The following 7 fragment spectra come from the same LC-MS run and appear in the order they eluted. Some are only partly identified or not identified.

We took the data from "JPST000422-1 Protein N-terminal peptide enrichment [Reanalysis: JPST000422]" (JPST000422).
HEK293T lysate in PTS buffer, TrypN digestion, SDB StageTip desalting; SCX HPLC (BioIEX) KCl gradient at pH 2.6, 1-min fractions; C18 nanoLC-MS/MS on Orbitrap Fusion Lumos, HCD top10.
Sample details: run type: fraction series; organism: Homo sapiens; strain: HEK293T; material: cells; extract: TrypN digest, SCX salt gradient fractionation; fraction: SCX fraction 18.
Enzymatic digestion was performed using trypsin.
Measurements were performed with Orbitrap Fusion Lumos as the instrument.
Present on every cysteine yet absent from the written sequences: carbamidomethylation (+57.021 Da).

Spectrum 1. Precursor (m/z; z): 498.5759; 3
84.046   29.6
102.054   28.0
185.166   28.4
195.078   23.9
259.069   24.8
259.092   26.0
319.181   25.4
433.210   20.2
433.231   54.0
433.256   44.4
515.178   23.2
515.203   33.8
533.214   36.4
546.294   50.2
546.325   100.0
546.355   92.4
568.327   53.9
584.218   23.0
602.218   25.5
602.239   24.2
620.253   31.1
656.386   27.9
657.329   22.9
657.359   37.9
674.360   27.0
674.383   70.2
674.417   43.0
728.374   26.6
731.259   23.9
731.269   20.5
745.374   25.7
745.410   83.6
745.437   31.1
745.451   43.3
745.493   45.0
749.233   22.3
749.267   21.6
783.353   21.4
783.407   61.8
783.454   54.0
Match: EM(+15.99)QQSEAQINTAK - 0.99
PTMs: oxidation on M2
Calculated monoisotopic mass: 1492.6828 Da
Share of listed intensity explained: 43%
Bond coverage: 6 of 12
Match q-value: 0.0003
Fragment matches:
84.046   29.6 (immonium E-H2O)
102.054   28.0 (a1)
185.166   28.4 (unknown)
195.078   23.9 (unknown)
259.069   24.8 (b2-H2O)
259.092   26.0 (unknown)
319.181   25.4 (unknown)
433.210   20.2 (unknown)
433.231   54.0 (y4)
433.256   44.4 (unknown)
515.178   23.2 (unknown)
515.203   33.8 (b4-H2O)
533.214   36.4 (b4)
546.294   50.2 (unknown)
546.325   100.0 (y5)
546.355   92.4 (unknown)
568.327   53.9 (unknown)
584.218   23.0 (unknown)
602.218   25.5 (b5-H2O)
602.239   24.2 (unknown)
620.253   31.1 (b5)
656.386   27.9 (y6-H2O)
657.329   22.9 (unknown)
657.359   37.9 (y6-NH3)
674.360   27.0 (unknown)
674.383   70.2 (y6)
674.417   43.0 (unknown)
728.374   26.6 (y7-NH3)
731.259   23.9 (unknown)
731.269   20.5 (b6-H2O)
745.374   25.7 (unknown)
745.410   83.6 (y7)
745.437   31.1 (unknown)
745.451   43.3 (unknown)
745.493   45.0 (unknown)
749.233   22.3 (unknown)
749.267   21.6 (b6)
783.353   21.4 (unknown)
783.407   61.8 (unknown)
783.454   54.0 (unknown)

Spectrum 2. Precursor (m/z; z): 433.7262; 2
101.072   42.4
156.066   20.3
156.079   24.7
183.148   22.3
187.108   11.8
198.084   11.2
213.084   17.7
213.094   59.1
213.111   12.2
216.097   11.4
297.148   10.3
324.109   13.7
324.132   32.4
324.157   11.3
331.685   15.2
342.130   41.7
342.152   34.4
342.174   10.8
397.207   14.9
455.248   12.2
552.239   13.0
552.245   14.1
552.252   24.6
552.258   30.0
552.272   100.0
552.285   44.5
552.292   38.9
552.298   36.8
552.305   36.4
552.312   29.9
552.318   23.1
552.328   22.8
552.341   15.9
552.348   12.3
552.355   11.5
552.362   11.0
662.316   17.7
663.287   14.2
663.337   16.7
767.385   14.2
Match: unidentified

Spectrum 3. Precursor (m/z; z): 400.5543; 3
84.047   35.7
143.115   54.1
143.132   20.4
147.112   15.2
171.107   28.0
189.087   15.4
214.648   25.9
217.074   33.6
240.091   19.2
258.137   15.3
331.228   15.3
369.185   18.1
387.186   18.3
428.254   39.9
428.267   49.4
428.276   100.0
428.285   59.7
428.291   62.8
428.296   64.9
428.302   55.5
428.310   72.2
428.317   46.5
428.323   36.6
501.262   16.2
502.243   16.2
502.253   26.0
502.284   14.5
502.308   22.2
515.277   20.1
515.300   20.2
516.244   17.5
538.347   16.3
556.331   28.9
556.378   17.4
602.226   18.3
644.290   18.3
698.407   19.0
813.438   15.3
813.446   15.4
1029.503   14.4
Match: AVSEEQQPALK - 0.99
PTMs: none
Calculated monoisotopic mass: 1198.6194 Da
Share of listed intensity explained: 33%
Bond coverage: 8 of 10
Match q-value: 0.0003
Fragment matches:
84.047   35.7 (immonium E-H2O)
143.115   54.1 (a2)
143.132   20.4 (unknown)
147.112   15.2 (y1)
171.107   28.0 (b2)
189.087   15.4 (unknown)
214.648   25.9 (y4^2)
217.074   33.6 (unknown)
240.091   19.2 (unknown)
258.137   15.3 (b3)
331.228   15.3 (y3)
369.185   18.1 (b4-H2O)
387.186   18.3 (b4)
428.254   39.9 (unknown)
428.267   49.4 (unknown)
428.276   100.0 (unknown)
428.285   59.7 (y4)
428.291   62.8 (unknown)
428.296   64.9 (unknown)
428.302   55.5 (unknown)
428.310   72.2 (unknown)
428.317   46.5 (unknown)
428.323   36.6 (unknown)
501.262   16.2 (unknown)
502.243   16.2 (unknown)
502.253   26.0 (unknown)
502.284   14.5 (unknown)
502.308   22.2 (unknown)
515.277   20.1 (y9^2)
515.300   20.2 (unknown)
516.244   17.5 (b5)
538.347   16.3 (unknown)
556.331   28.9 (y5)
556.378   17.4 (unknown)
602.226   18.3 (unknown)
644.290   18.3 (b6)
698.407   19.0 (unknown)
813.438   15.3 (unknown)
813.446   15.4 (y7)
1029.503   14.4 (y9)

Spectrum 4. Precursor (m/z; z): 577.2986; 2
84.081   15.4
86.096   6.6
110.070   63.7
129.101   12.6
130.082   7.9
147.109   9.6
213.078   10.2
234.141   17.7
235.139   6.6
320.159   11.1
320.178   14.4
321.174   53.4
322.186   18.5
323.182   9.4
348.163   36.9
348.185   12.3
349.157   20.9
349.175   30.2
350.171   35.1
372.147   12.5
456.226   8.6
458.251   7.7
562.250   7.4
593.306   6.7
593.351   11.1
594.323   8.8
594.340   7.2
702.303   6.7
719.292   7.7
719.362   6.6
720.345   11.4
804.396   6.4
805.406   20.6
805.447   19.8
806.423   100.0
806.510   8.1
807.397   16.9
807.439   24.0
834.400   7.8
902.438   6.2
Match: QVFSNTKDSK - 0.85; else other - 0.15
PTMs: none
Calculated monoisotopic mass: 1152.5775 Da
Share of listed intensity explained: 17%
Bond coverage: 3 of 9
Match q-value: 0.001
Fragment matches:
84.081   15.4 (immonium K-NH3)
86.096   6.6 (unknown)
110.070   63.7 (unknown)
129.101   12.6 (y1-H2O)
130.082   7.9 (y1-NH3)
147.109   9.6 (y1)
213.078   10.2 (unknown)
234.141   17.7 (y2)
235.139   6.6 (unknown)
320.159   11.1 (unknown)
320.178   14.4 (unknown)
321.174   53.4 (unknown)
322.186   18.5 (unknown)
323.182   9.4 (unknown)
348.163   36.9 (unknown)
348.185   12.3 (unknown)
349.157   20.9 (unknown)
349.175   30.2 (y3)
350.171   35.1 (unknown)
372.147   12.5 (unknown)
456.226   8.6 (unknown)
458.251   7.7 (unknown)
562.250   7.4 (unknown)
593.306   6.7 (unknown)
593.351   11.1 (unknown)
594.323   8.8 (unknown)
594.340   7.2 (unknown)
702.303   6.7 (unknown)
719.292   7.7 (unknown)
719.362   6.6 (unknown)
720.345   11.4 (unknown)
804.396   6.4 (unknown)
805.406   20.6 (b7)
805.447   19.8 (unknown)
806.423   100.0 (unknown)
806.510   8.1 (unknown)
807.397   16.9 (unknown)
807.439   24.0 (unknown)
834.400   7.8 (unknown)
902.438   6.2 (b8-H2O)

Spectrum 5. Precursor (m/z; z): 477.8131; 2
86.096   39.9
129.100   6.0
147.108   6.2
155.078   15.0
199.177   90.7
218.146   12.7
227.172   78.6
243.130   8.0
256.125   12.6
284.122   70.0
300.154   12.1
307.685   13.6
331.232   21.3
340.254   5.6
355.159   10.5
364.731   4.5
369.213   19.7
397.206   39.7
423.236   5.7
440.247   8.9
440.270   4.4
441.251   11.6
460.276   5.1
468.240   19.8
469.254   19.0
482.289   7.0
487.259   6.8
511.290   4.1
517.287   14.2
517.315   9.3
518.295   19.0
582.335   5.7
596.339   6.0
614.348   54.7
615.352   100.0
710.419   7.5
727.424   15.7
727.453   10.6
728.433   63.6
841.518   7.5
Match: ILQLLQAR - 0.60; else other - 0.40
Fragment matches:
86.096   39.9 (immonium L/I)
129.100   6.0 (unknown)
147.108   6.2 (unknown)
155.078   15.0 (unknown)
199.177   90.7 (a2)
218.146   12.7 (unknown)
227.172   78.6 (b2)
243.130   8.0 (unknown)
256.125   12.6 (unknown)
284.122   70.0 (unknown)
300.154   12.1 (unknown)
307.685   13.6 (unknown)
331.232   21.3 (unknown)
340.254   5.6 (unknown)
355.159   10.5 (unknown)
364.731   4.5 (y6^2)
369.213   19.7 (unknown)
397.206   39.7 (unknown)
423.236   5.7 (unknown)
440.247   8.9 (unknown)
440.270   4.4 (unknown)
441.251   11.6 (unknown)
460.276   5.1 (unknown)
468.240   19.8 (unknown)
469.254   19.0 (unknown)
482.289   7.0 (unknown)
487.259   6.8 (unknown)
511.290   4.1 (unknown)
517.287   14.2 (unknown)
517.315   9.3 (unknown)
518.295   19.0 (unknown)
582.335   5.7 (unknown)
596.339   6.0 (unknown)
614.348   54.7 (unknown)
615.352   100.0 (unknown)
710.419   7.5 (unknown)
727.424   15.7 (unknown)
727.453   10.6 (unknown)
728.433   63.6 (y6)
841.518   7.5 (y7)

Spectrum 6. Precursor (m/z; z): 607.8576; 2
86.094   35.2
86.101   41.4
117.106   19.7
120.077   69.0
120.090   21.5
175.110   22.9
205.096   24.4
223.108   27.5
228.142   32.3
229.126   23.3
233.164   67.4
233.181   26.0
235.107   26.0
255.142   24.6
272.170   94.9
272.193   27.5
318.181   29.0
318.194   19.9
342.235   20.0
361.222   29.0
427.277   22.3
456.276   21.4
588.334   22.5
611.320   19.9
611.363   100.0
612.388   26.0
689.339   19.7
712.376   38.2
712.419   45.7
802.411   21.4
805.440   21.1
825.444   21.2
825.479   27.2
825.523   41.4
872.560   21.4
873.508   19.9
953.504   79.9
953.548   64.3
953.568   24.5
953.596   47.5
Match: unidentified

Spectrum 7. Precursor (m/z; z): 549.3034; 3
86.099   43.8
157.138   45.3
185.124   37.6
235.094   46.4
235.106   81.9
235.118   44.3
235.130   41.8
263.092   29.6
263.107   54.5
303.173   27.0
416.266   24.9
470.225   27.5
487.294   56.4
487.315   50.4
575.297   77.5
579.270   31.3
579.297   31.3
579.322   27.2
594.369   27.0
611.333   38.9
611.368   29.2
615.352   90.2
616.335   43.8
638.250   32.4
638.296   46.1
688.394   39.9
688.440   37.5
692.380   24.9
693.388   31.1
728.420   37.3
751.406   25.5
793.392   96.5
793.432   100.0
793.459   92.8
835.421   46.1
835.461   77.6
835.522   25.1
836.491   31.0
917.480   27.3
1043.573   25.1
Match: ERMAALEDKNSLLR - 0.60; else other - 0.40
Fragment matches:
86.099   43.8 (unknown)
157.138   45.3 (unknown)
185.124   37.6 (unknown)
235.094   46.4 (unknown)
235.106   81.9 (unknown)
235.118   44.3 (unknown)
235.130   41.8 (unknown)
263.092   29.6 (unknown)
263.107   54.5 (unknown)
303.173   27.0 (unknown)
416.266   24.9 (unknown)
470.225   27.5 (b4-H2O)
487.294   56.4 (unknown)
487.315   50.4 (unknown)
575.297   77.5 (unknown)
579.270   31.3 (unknown)
579.297   31.3 (unknown)
579.322   27.2 (unknown)
594.369   27.0 (unknown)
611.333   38.9 (unknown)
611.368   29.2 (unknown)
615.352   90.2 (y11^2)
616.335   43.8 (unknown)
638.250   32.4 (unknown)
638.296   46.1 (unknown)
688.394   39.9 (unknown)
688.440   37.5 (unknown)
692.380   24.9 (unknown)
693.388   31.1 (unknown)
728.420   37.3 (unknown)
751.406   25.5 (unknown)
793.392   96.5 (unknown)
793.432   100.0 (unknown)
793.459   92.8 (unknown)
835.421   46.1 (unknown)
835.461   77.6 (unknown)
835.522   25.1 (unknown)
836.491   31.0 (unknown)
917.480   27.3 (unknown)
1043.573   25.1 (unknown)